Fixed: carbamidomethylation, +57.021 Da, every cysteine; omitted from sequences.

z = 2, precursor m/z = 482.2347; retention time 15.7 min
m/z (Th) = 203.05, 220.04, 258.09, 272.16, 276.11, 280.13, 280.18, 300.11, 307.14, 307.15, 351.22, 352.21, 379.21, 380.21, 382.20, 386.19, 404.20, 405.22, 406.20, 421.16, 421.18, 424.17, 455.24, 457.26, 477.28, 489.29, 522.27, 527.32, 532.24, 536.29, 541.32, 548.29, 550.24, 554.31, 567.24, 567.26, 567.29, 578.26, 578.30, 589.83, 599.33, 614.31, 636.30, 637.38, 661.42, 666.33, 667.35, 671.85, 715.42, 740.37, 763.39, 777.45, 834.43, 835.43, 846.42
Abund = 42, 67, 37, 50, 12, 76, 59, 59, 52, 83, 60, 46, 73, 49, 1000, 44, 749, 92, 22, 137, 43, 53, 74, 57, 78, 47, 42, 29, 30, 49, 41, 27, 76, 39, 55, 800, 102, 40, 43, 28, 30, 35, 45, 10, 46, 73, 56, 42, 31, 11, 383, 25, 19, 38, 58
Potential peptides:
* EAPVYPCK, 99%
Molecular formula: C43H66N10O13S
Cleavages seen: 6 of 7
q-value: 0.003
Specificity: one end was not made by the enzyme
Residues the ladder does not order: C7-K8
Ion assignments: 307.14 -> y2+, 404.20 -> y3+, 567.26 -> y4+, 666.33 -> y5+, 763.39 -> y6+, 382.20 -> y6++, 834.43 -> y7+, 386.19 -> y3-H2O+, 550.24 -> y4-NH3+, 280.13 -> b3-H2O+, 258.09 -> int. PC, 421.16 -> int. YPC

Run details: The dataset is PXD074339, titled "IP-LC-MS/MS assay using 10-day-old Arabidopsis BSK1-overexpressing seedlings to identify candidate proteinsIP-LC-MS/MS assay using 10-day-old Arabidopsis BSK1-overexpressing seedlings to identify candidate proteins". Derived from Arabidopsis thaliana. Seedling proteins extracted in sucrose/Tris buffer, anti-GFP magnetic bead immunoprecipitation, DTT reduction, iodoacetamide alkylation, trypsin digestion; Easy-nLC 1200 coupled to timsTOF Pro LC-MS/MS. Protease used: trypsin. How were the spectra acquired? On timsTOF Pro, using CID.